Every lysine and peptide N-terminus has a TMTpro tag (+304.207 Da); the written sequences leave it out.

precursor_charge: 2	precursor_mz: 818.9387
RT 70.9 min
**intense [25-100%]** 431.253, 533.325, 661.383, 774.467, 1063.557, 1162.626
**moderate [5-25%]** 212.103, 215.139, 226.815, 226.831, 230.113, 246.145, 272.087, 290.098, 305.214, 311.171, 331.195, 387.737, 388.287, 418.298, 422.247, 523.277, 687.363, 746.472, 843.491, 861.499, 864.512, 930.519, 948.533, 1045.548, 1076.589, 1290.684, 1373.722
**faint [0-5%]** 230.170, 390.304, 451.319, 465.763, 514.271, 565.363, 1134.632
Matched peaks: 246.15: y2+ +LN, 418.30: b1+ +I, 533.33: b2+ +D, 661.38: b3+ +Q, 774.47: b4+ +L, 861.50: b5+ +S, 948.53: b6+ +S, 1063.56: b7+ +D, 1162.63: b8+ +V, 1290.68: b9+ +Q, 843.49: b5-H2O+, 930.52: b6-H2O+, 1045.55: b7-H2O+, 1373.72: b10-H2O+, 390.30: a1+, 746.47: a4+, 1134.63: a8+, 212.10: int QT-H2O, 215.14: int TL, 230.11: int QT, 272.09: int SSD-H2O, 290.10: int SSD, 305.21: intact tag
Best candidate: IDQLSSDVQTLN, very strong
Molecular formula: C63[13C]7H118N16[15N]2O26
Error: -0.7 ppm
Cleavages seen: 10 of 11
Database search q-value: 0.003
Precursor neutral mass: 1635.863 Da
Termini: one end was not made by the enzyme
Order not shown by the fragments: L11-N12

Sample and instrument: Enzyme used for proteolysis: trypsin. Data were collected on Orbitrap Fusion Lumos.